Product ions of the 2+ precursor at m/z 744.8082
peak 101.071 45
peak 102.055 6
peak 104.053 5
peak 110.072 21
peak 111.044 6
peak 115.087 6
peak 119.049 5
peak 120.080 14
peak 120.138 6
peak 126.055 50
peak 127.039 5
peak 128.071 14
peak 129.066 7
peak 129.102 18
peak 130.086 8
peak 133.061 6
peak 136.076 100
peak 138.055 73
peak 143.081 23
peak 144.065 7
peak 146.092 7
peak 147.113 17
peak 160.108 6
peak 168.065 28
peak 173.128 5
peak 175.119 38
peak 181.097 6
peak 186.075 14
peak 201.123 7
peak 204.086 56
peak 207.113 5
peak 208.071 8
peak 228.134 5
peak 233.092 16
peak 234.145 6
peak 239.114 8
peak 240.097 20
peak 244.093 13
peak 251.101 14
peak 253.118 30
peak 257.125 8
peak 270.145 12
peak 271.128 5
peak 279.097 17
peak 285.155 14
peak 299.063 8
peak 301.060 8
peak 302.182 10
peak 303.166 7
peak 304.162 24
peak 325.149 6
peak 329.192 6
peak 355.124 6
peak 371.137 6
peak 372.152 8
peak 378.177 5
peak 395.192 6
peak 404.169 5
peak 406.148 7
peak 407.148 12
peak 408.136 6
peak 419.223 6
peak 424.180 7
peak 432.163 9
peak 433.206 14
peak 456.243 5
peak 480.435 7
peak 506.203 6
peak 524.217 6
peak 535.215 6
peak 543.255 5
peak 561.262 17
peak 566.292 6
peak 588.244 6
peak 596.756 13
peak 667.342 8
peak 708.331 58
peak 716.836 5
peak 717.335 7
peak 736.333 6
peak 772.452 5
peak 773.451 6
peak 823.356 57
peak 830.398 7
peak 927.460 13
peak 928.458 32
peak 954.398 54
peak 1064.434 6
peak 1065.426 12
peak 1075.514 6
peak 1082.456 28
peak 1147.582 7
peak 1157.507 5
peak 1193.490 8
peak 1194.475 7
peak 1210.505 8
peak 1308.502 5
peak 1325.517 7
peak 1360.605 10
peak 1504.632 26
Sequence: YDQQMDFQEER - confident
Modified residues: none
Monoisotopic mass: 1487.5987 Da
Intensity explained: 39%
Bonds covered: 9 of 10
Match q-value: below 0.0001
Protein match: Pre-rRNA-processing protein TSR1 homolog (Tsr1, Q9VP47)
Residues: 464-474
Taxon: Drosophila melanogaster
Observed mass: 1487.602 Da
Interpreted peaks: y1 +R = 175.119; y2 +E = 304.162; y3 +E = 433.206; y4 +Q = 561.262; y5 +F = 708.331; y6 +D = 823.356; y7 +M = 954.398; y8 +Q = 1082.456; y9 +Q = 1210.505; b2 +YD = 279.097; b4 +QQ = 535.215; y4-H2O = 543.255; y8-H2O = 1064.434; y8-NH3 = 1065.426; y9-NH3 = 1193.490; y9-H2O(2+) = 596.756; y10-NH3 = 1308.502; a2 = 251.101; int. DQQ = 372.152; immonium Q = 101.071; immonium E = 102.055; immonium M = 104.053; immonium F = 120.080; immonium Y = 136.076

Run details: Biological source: Drosophila melanogaster. The digest was prepared with trypsin. MS/MS on Q Exactive, fragmentation by HCD.